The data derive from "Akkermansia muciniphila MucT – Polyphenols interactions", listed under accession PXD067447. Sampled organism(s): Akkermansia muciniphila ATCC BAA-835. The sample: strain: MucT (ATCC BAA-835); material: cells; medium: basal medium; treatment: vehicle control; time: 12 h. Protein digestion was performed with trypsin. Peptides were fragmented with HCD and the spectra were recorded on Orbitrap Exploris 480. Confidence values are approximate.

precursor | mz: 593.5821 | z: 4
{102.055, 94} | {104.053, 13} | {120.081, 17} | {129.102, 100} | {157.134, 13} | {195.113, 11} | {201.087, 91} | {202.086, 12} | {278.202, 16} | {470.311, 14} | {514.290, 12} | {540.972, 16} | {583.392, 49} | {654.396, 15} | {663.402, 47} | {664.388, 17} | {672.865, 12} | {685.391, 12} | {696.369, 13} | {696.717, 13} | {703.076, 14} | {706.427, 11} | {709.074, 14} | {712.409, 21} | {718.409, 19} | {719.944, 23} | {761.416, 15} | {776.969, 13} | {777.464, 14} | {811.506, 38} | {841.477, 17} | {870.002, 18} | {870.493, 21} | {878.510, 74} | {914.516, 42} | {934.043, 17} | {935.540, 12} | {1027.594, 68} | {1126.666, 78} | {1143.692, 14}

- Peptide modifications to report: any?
  No, none to report.

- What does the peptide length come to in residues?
  Length: 23 residues.

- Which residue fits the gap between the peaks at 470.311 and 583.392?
  Here the gap is 113.081, a match for leucine or isoleucine (L/I) with its residue mass of 113.084.

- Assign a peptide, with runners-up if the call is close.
  SIRLILDCIVKAINEGKGASAEA (prob. 0.99)

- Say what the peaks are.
  * 102.055 = imm(E)
* 201.087 = y2-H2O
* 470.311 = b4
* 583.392 = b5
* 654.396 = b12-H2O^2+
* 663.402 = b12^2+
* 672.865 = y14^2+
* 718.409 = b21^3+
* 719.944 = b13^2+
* 761.416 = b22^3+
* 776.969 = b14^2+
* 777.464 = b14^2+ isotope
* 811.506 = b7
* 841.477 = b15^2+
* 870.002 = b16^2+
* 914.516 = b8
* 934.043 = b17^2+
* 1027.594 = b9
* 1126.666 = b10

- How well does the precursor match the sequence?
  Against the calculated m/z of 593.5808, the error is +2.2 ppm.